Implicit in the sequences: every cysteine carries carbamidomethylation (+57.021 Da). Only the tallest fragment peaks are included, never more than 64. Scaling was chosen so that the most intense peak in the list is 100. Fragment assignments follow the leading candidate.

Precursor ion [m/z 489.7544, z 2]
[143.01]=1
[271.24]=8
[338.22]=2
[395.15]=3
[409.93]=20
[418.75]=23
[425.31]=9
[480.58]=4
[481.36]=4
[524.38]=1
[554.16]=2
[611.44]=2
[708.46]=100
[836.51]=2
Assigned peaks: y6 = 708.46 | y7 2+ = 418.75 | y7-H2O 2+ = 409.93 | y3 = 425.31 | b3 = 271.24 | y7 = 836.51 | y5 = 611.44 | y2 = 338.22 | y4 = 524.38
Putative peptide: AAQPSVSYR
Probability: 99%
Mods: none; Molecular formula: C42H67N13O14; Calculated monoisotopic mass: 977.4930 Da; Error: +1.2 ppm; Matched intensity: 92%; Backbone bonds with an ion: 6 of 8; From protein: Ig domain-containing protein (FXB42_06645, A0A5D0WQN7); Protein's organism: Acetobacterium wieringae; Termini: one end was not made by the enzyme

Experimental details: Species listed for the study: Acetobacterium wieringae and Anaerotignum neopropionicum DSM 3847. The sample: strain: Acetobacterium wieringae strain JM + Anaerotignum neopropionicum DSM 3847; material: cell pellet; treatment: carbon monoxide with 20 mM acetate; medium: basal medium with 1 mM formate, 0.1 g/L yeast extract, 20 mM acetate, CO/N2/CO2 (50:30:20) headspace; time: day 15; extract: SDS lysate, in-gel trypsin digest; fraction: gel slice 3. enzyme=trypsin. The instrument in this experiment was LTQ Orbitrap; ions were fragmented by CID. Expect fragment mass errors of up to 0.5 m/z.